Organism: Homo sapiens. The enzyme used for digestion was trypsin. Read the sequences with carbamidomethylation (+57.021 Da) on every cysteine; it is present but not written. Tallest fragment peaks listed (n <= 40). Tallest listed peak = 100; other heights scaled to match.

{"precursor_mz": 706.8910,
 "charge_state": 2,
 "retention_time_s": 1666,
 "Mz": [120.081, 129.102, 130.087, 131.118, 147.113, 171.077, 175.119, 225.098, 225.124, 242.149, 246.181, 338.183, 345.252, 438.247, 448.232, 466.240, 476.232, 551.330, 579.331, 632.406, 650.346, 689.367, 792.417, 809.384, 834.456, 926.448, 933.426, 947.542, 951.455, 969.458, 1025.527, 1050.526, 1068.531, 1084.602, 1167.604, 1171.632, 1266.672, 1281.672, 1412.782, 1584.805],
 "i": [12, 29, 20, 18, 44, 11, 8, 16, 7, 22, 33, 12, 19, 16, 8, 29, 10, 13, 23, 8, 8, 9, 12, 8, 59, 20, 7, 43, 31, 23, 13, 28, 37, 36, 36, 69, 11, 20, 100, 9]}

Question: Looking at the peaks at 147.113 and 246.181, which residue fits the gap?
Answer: For a gap of 99.068, the match is valine (V), with residue mass 99.068.

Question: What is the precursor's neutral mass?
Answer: Using (m/z − 1.00728) × 2, the mass is 1411.767 Da.

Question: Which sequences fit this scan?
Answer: LQSHISDTSVVVK (prob. 99%)

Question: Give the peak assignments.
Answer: 129.102 is y(1)-H2O, 130.087 is y(1)-NH3, 147.113 is y(1), 225.098 is int(SH), 225.124 is b(2)-NH3, 242.149 is b(2), 246.181 is y(2), 338.183 is int(SHI), 345.252 is y(3), 438.247 is a(4), 448.232 is b(4)-H2O, 466.240 is b(4), 476.232 is b(9)-H2O 2+, 551.330 is a(5), 579.331 is b(5), 632.406 is y(6), 650.346 is y(12) 2+, 834.456 is y(8), 947.542 is y(9), 951.455 is b(9)-H2O, 969.458 is b(9), 1050.526 is b(10)-H2O, 1068.531 is b(10), 1084.602 is y(10), 1167.604 is b(11), 1171.632 is y(11), 1266.672 is b(12), 1281.672 is y(12)-H2O, 1412.782 is precursor

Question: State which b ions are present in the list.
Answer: b2, b4, b5, b9, b10, b11 and b12.

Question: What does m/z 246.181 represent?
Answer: The signal at m/z 246.181 corresponds to y(2), namely the last 2 residues (VK), charge 1+.

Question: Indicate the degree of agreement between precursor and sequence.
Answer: theoretical_mz=706.8908; error=+0.3 ppm.

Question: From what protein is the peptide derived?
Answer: Keratin, type II cuticular Hb3 (KRT83, P78385), residues 255 to 267 (shared; other genes: 3).